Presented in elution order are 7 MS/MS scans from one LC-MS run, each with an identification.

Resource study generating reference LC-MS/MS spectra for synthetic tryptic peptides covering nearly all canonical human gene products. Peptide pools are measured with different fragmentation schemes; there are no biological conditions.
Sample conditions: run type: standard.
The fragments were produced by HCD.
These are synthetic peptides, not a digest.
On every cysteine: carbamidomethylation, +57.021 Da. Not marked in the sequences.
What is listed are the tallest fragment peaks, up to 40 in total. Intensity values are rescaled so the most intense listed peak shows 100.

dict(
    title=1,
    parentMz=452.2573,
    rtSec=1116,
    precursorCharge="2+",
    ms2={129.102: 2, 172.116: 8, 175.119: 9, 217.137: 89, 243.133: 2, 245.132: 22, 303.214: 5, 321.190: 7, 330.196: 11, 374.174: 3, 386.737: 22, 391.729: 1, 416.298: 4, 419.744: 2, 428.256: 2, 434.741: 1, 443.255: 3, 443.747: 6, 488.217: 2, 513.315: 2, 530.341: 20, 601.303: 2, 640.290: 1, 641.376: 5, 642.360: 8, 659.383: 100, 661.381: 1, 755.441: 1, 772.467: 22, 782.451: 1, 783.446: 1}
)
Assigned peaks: 175.12 -> y1 | 217.14 -> a2 | 243.13 -> internal IE | 245.13 -> b2 | 303.21 -> y2 | 321.19 -> y5-H2O^2+ | 330.20 -> y5^2+ | 374.17 -> b3 | 386.74 -> y6^2+ | 416.30 -> y3 | 443.26 -> precursor-H2O^2+ | 443.75 -> precursor-NH3^2+ | 488.22 -> b4 | 513.32 -> y4-NH3 | 530.34 -> y4 | 601.30 -> b5 | 641.38 -> y5-H2O | 642.36 -> y5-NH3 | 659.38 -> y5 | 755.44 -> y6-NH3 | 772.47 -> y6
Candidate sequences:
1. MIENLKR (0.99)

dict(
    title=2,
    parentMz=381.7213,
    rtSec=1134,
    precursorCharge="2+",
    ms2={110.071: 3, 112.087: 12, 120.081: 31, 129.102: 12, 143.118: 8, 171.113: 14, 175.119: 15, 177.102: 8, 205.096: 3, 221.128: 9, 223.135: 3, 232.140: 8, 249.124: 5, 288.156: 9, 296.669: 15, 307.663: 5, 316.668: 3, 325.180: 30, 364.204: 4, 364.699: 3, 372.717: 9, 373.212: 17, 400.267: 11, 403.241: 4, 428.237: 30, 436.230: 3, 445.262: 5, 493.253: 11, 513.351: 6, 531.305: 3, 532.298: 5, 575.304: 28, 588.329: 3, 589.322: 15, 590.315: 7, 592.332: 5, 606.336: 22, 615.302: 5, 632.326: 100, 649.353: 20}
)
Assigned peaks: 112.09 -> imm. R-NH3 | 120.08 -> imm. F | 143.12 -> a2 | 171.11 -> b2 | 175.12 -> y1 | 177.10 -> internal GF-CO | 205.10 -> internal GF | 223.14 -> y4^2+ | 232.14 -> y2 | 288.16 -> y5-NH3^2+ | 296.67 -> y5^2+ | 316.67 -> y6-NH3^2+ | 325.18 -> y6^2+ | 372.72 -> precursor-H2O^2+ | 373.21 -> precursor-NH3^2+ | 428.24 -> y4-NH3 | 445.26 -> y4 | 531.31 -> b5 | 575.30 -> y5-NH3 | 588.33 -> b6 | 592.33 -> y5 | 632.33 -> y6-NH3 | 649.35 -> y6
Candidate sequences:
1. LGFGRGR (0.95)

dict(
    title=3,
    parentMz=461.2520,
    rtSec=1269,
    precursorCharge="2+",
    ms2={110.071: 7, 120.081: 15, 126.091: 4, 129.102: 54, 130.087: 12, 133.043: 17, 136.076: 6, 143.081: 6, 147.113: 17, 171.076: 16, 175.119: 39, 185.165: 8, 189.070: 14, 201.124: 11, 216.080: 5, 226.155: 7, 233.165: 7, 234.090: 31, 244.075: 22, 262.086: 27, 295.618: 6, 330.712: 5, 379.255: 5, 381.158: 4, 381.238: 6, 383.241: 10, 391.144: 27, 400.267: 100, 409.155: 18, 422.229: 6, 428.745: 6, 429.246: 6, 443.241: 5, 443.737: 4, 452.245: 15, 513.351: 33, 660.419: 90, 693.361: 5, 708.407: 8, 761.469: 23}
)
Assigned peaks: 120.08 -> imm. F | 133.04 -> a1 | 175.12 -> y1 | 226.16 -> internal PK | 234.09 -> a2 | 244.08 -> b2-H2O | 262.09 -> b2 | 330.71 -> y5^2+ | 381.16 -> a3 | 381.24 -> y6^2+ | 383.24 -> y3-NH3 | 391.14 -> b3-H2O | 400.27 -> y3 | 409.16 -> b3 | 452.25 -> precursor-H2O^2+ | 513.35 -> y4 | 660.42 -> y5 | 761.47 -> y6
Candidate sequences:
1. CTFIPKR (0.98)

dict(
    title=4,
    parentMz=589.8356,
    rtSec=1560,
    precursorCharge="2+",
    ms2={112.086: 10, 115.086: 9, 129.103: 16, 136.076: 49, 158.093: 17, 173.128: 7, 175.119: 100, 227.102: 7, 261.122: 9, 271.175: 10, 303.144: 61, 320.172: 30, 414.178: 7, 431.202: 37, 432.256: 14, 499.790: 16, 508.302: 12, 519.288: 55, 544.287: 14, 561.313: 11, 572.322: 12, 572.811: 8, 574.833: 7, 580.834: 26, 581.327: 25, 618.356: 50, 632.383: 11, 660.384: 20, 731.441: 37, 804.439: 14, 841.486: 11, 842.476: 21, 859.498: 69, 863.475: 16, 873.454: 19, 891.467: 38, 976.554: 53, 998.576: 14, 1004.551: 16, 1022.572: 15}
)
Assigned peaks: 112.09 -> imm. R-NH3 | 136.08 -> imm. Y | 158.09 -> y1-NH3 | 175.12 -> y1 | 271.18 -> y2-NH3 | 303.14 -> b2-NH3 | 320.17 -> b2 | 431.20 -> b3-NH3 | 432.26 -> y4 | 499.79 -> y9-NH3^2+ | 508.30 -> y9^2+ | 519.29 -> y5 | 544.29 -> b4-NH3 | 561.31 -> b4 | 580.83 -> precursor-H2O^2+ | 581.33 -> precursor-NH3^2+ | 618.36 -> y6 | 632.38 -> a5 | 660.38 -> b5 | 731.44 -> y7 | 804.44 -> b7 | 841.49 -> y8-H2O | 842.48 -> y8-NH3 | 859.50 -> y8 | 863.48 -> a8 | 873.45 -> b8-H2O | 891.47 -> b8 | 976.55 -> a9 | 998.58 -> y9-NH3 | 1004.55 -> b9
Candidate sequences:
1. YRQLVSGSLR (0.99)

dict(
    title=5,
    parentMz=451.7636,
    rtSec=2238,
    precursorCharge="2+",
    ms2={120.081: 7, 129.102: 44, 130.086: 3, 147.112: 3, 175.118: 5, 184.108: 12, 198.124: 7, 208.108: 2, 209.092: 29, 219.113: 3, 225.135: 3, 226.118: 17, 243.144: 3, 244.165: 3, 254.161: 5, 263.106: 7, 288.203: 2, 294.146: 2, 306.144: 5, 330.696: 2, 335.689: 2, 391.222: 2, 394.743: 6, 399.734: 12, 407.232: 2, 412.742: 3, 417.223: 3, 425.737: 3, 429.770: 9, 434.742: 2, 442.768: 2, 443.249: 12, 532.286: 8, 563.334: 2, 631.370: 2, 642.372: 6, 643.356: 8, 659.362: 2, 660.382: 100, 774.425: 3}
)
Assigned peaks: 129.10 -> y1-H2O | 130.09 -> y1-NH3 | 147.11 -> y1 | 225.14 -> b2-H2O | 226.12 -> b2-NH3 | 243.14 -> b2 | 244.17 -> y2 | 254.16 -> internal PR | 330.70 -> y5^2+ | 394.74 -> y6^2+ | 407.23 -> y3 | 417.22 -> internal PRY | 443.25 -> precursor-NH3^2+ | 563.33 -> y4 | 631.37 -> a5 | 643.36 -> y5-NH3 | 659.36 -> b5 | 660.38 -> y5
Candidate sequences:
1. NKPRYPK (0.99)

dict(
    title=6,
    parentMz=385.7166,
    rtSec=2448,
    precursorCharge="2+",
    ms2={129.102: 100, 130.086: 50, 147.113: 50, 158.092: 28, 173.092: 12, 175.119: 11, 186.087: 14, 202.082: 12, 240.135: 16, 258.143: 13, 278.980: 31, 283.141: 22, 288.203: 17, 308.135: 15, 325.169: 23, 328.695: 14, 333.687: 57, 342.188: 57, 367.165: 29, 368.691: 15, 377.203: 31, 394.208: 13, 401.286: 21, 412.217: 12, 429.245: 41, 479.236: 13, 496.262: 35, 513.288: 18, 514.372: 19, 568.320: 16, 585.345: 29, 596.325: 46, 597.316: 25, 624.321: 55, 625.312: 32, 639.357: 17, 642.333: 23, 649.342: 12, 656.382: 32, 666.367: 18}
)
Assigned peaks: 129.10 -> y1-H2O | 130.09 -> y1-NH3 | 147.11 -> y1 | 158.09 -> a2 | 186.09 -> b2 | 258.14 -> y2-NH3 | 283.14 -> internal PGQ | 328.70 -> y6^2+ | 342.19 -> b3 | 377.20 -> precursor-NH3^2+ | 412.22 -> y4-NH3 | 429.25 -> y4 | 479.24 -> b5-NH3 | 496.26 -> b5 | 568.32 -> y5-NH3 | 585.35 -> y5 | 596.33 -> a6 | 624.32 -> b6 | 639.36 -> y6-NH3 | 656.38 -> y6
Candidate sequences:
1. NARPGQK (0.98)

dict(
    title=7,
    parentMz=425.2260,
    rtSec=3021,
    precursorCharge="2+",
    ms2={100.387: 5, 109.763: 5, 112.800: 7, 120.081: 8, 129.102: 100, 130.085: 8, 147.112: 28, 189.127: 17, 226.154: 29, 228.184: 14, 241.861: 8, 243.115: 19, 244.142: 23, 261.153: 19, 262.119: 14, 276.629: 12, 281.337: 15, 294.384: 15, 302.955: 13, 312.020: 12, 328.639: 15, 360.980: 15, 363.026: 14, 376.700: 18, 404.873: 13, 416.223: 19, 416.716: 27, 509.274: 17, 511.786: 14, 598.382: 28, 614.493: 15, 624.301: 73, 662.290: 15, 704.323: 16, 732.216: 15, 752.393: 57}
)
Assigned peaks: 120.08 -> imm. F | 129.10 -> y1-H2O | 130.09 -> y1-NH3 | 147.11 -> y1 | 226.15 -> b2 | 261.15 -> y2 | 262.12 -> internal FN | 376.70 -> y6^2+ | 416.22 -> precursor-H2O^2+ | 416.72 -> precursor-NH3^2+ | 509.27 -> y4 | 624.30 -> y5 | 752.39 -> y6
Candidate sequences:
1. PKDTFNK (0.98)